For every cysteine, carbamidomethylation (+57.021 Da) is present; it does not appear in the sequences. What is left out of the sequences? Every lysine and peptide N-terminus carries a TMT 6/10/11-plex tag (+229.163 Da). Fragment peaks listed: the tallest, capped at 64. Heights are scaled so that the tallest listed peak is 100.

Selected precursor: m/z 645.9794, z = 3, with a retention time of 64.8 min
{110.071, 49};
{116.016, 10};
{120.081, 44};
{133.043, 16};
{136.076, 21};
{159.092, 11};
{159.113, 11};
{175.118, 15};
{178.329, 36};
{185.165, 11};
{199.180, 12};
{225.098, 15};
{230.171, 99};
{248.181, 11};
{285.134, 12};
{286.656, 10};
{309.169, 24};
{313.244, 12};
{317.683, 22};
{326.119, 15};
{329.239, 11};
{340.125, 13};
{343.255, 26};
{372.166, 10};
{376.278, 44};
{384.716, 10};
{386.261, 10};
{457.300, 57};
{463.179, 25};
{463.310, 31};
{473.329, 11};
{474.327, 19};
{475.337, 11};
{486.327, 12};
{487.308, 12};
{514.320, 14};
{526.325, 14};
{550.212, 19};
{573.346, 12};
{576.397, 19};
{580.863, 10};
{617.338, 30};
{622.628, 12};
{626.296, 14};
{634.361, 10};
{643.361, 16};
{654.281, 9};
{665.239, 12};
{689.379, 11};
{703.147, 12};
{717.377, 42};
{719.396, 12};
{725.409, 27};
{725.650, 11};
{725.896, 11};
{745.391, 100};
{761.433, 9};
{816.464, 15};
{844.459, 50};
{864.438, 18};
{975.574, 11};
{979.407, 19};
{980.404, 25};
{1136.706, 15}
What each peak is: 326.119 (y(2)) | 463.179 (y(3)) | 550.212 (y(4)) | 665.239 (y(5)) | 979.407 (y(9)) | 343.255 (b(1)) | 457.300 (b(2)) | 617.338 (b(3)) | 745.391 (b(4)) | 844.459 (b(5)) | 816.464 (a(5)) | 340.125 (int(DSH)) | 372.166 (int(SHF)) | 110.071 (imm(H)) | 120.081 (imm(F)) | 133.043 (imm(C(cam))) | 230.171 (whole tag)
Candidate: LNCQVIGASVDSHFC
Match probability: 0.99
Also possible: -
Mods: only the fixed ones; Calculated monoisotopic mass: 1934.9182 Da; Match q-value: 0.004; From protein: Peroxiredoxin-1 (PRDX1, Q06830); Protein positions: 69-83; Residues whose order the peaks leave open: G7-V10, F14-C15

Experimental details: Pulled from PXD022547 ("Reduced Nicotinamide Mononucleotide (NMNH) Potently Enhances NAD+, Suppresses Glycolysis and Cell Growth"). The sample is from Homo sapiens. Experimental condition: material: cultured cells. Protein cleavage by trypsin. Mass spectrometer Orbitrap Fusion Lumos, fragmentation HCD.